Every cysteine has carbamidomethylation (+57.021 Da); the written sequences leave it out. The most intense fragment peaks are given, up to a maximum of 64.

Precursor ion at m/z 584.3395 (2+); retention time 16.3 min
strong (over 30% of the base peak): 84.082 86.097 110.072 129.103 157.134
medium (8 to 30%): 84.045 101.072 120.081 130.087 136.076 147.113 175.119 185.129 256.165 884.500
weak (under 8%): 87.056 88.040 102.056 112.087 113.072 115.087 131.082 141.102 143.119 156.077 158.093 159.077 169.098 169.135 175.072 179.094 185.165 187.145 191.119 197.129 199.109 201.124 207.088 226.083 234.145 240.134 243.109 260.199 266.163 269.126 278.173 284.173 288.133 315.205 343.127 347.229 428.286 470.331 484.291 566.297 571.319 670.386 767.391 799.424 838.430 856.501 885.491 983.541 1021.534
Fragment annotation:
mz,ion
147.113,y1
234.145,y2
347.229,y3
484.291,y4
571.319,y5
670.386,y6
799.424,y7
983.541,y9
185.129,b2
256.165,b3
129.103,y1-H2O
130.087,y1-NH3
157.134,a2
201.124,int LS
84.045,imm(E-H2O)
84.082,imm(K-NH3)
86.097,imm(L/I)
102.056,imm(E)
110.072,imm(H)
ID: AIAIEVSHLSK (confident)
Calculated mass: 1166.6659 Da; Error: -1.3 ppm; Explained intensity: 64%; Bonds covered: 9 of 10; Source protein: Daunorubicin/doxorubicin resistance ATP-binding protein DrrA (drrA, A0A0K2G7I3); Location: 4-14; Order taken from the database: A1-I2

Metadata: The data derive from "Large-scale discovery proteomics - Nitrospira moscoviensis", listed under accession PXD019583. The material is from Nitrospira moscoviensis. Conditions of this sample: strain: M-1; genome: NZ_CP011801.1; material: cells; medium: NOB mineral salts medium with nitrite; setting: membrane bioreactor, steady state; extract: membrane protein fraction (DDM solubilised). The proteins had been digested by trypsin. Spectra were acquired on Q Exactive.